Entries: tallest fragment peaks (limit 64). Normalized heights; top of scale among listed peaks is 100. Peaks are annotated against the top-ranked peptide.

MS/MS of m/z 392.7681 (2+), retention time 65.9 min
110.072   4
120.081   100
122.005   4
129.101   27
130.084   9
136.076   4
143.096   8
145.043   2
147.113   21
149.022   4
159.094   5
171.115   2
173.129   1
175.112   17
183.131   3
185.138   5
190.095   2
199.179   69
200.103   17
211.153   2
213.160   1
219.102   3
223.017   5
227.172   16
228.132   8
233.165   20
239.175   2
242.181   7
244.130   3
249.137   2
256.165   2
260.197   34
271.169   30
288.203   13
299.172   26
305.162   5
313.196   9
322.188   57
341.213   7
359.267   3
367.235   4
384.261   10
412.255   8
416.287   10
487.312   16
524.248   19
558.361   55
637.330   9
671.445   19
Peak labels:
147.113	y1
260.197	y2
359.267	y3
416.287	y4
558.361	y6
671.445	y7
227.172	b2
129.101	y1-H2O
130.084	y1-NH3
271.169	y6-NH3^2
199.179	a2
200.103	int AAG
228.132	int AGV
256.165	int LAA
299.172	int AAGV
Sequences that fit: {"LLAAGVLK": "99%"}
Modifications: none
Calculated mass: 783.5218 Da
Explained intensity: 49%
Backbone bonds with an ion: 6 of 7
Precursor neutral mass: 783.522 Da

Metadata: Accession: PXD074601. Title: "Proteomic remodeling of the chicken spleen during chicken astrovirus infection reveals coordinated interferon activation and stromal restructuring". Sample origin: Gallus gallus. Sample conditions: strain: specific-pathogen-free White Leghorn; material: spleen; time: 4 days post-infection. Digestion was done with trypsin. Measurements were performed with Q Exactive as the instrument.